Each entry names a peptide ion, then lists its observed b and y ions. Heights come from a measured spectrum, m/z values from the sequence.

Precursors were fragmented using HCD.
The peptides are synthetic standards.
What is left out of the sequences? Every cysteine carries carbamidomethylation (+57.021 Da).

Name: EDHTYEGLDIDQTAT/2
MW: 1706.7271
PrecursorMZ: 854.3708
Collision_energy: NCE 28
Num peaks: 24
120.066 12 y1
191.103 20 y2
292.150 15 y3
382.136 18 b3
420.209 7 y4
473.201 5 b8^2+
483.183 22 b4
530.715 30 b9^2+
535.236 4 y5
587.257 10 b10^2+
644.770 19 b11^2+
646.247 23 b5
708.799 8 b12^2+
759.323 38 b13^2+
763.347 7 y7
775.289 44 b6
794.842 5 b14^2+
832.311 22 b7
945.395 50 b8
1060.422 100 b9
1173.506 62 b10
1288.533 51 b11
1416.591 28 b12
1517.639 5 b13

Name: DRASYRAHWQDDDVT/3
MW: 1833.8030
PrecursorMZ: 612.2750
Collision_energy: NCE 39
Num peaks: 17
110.071 23 immonium H
120.066 68 y1
219.134 5 y2
272.135 11 b2
343.172 3 b3
375.188 9 b6^2+
410.707 5 b7^2+
479.236 73 b8^2+
572.276 23 b9^2+
593.268 2 b5
636.305 19 b10^2+
693.819 45 b11^2+
749.369 2 b6
751.332 67 b12^2+
808.845 100 b13^2+
820.406 3 b7
957.465 1 b8

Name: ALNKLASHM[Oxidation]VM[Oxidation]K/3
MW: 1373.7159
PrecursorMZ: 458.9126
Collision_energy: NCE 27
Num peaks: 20
147.113 9 y1
185.128 25 b2
294.148 6 y2
339.159 6 y5^2+
382.675 14 y6^2+
393.217 4 y3
418.194 18 y7^2+
418.243 2 b8^2+
427.266 27 b4
474.736 48 y8^2+
491.761 2 b9^2+
538.783 9 y9^2+
540.252 9 y4
540.350 2 b5
595.805 100 y10^2+
652.347 18 y11^2+
677.311 6 y5
764.343 9 y6
835.380 14 y7
948.464 7 y8